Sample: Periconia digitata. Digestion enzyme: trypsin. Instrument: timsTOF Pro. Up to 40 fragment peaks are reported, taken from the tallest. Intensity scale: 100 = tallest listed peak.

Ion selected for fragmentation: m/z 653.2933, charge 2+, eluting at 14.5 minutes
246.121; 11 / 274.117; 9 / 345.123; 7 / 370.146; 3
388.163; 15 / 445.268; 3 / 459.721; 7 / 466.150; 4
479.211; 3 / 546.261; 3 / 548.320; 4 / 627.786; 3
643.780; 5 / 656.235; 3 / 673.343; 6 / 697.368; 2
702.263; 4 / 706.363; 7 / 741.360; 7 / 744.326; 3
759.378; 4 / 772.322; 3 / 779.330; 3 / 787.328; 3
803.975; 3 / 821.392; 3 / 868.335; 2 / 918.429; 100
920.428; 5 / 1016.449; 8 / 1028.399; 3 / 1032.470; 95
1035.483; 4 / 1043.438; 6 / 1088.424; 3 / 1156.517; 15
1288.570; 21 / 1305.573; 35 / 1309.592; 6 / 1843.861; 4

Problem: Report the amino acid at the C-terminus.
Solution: Lysine [K].

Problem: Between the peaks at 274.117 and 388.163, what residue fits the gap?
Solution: The match is asparagine (N): gap 114.046, residue mass 114.043.

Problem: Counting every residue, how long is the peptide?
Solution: Residue count: 11.

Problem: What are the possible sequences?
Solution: C[+57.0215]INPDC[+57.0215]TNLAK
Estimated confidence: 0.99

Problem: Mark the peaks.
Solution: 918.429: y8, 1032.470: y9, 388.163: b3, 246.121: a2, 274.117: b2, 706.363: y6, 459.721: y8^2, 445.268: y4, 821.392: y7, 370.146: b3-H2O, 1088.424: b9